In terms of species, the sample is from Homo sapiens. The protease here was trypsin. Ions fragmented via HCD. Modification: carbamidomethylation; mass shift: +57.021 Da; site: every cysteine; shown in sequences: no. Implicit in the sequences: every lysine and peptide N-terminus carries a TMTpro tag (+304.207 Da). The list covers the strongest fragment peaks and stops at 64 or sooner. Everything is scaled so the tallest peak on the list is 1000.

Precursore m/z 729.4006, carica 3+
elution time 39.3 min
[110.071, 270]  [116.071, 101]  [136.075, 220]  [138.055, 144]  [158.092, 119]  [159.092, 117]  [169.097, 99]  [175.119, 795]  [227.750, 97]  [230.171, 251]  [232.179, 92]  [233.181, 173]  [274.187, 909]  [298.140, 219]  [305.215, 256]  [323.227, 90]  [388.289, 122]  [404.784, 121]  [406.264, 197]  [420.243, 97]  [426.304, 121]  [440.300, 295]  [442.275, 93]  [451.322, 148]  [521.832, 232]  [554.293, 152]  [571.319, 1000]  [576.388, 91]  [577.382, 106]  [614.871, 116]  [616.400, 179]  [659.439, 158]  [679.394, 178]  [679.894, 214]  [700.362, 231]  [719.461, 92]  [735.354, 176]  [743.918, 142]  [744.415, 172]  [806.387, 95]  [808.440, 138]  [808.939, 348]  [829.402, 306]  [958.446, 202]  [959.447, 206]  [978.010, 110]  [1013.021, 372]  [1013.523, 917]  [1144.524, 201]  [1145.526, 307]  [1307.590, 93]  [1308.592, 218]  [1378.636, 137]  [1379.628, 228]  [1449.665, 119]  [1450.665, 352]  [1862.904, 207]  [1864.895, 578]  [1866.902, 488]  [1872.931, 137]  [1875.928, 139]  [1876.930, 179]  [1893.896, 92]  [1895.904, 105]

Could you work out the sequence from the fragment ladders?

Neutral precursor mass: 2185.180 Da, from m/z 729.4006 at charge 3+.

y ions, from the C-terminus, starting at water plus a proton (19.018):
y1 175.119: +156.101 = R
y2 274.187: +99.068 = V
y ion 571.319: +297.132 = an unresolved gap
y ion 700.362: +129.043 = E
y ion 829.402: +129.040 = E
y ion 958.446: +129.044 = E
y ion 1144.524: +186.078 = W
y ion 1307.590: +163.066 = Y
y ion 1378.636: +71.046 = A
y ion 1449.665: +71.029 = A
What remains between the final y ion and the whole peptide (MH+)? 736.52 = K(+304.21) with the terminal +304.21

Putting the steps together: KAAYWEEE[297.132]VR. This is not a full sequence.

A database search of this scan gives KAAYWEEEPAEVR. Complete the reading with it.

Gap 297.132 -> PAE (297.132)
The peptide's calculated mass is 2185.166 Da.

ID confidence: confident, 99%
Peaks accounted for:
571.319 y5
274.187 y2
175.119 y1
829.402 y7
440.300 b3^2
305.215 cleaved tag
521.832 b4^2
700.362 y6
1379.628 y11+i
136.075 Y immonium
298.140 int. EPA
679.894 b6^2+i
959.447 y8+i
958.446 y8
1144.524 y9
679.394 b6^2
744.415 b7^2+i
554.293 y5-NH3
743.918 b7^2
808.440 b8^2
1378.636 y11
404.784 b2^2
158.092 y1-NH3
1449.665 y12
159.092 W immonium
614.871 b5^2
1307.590 y10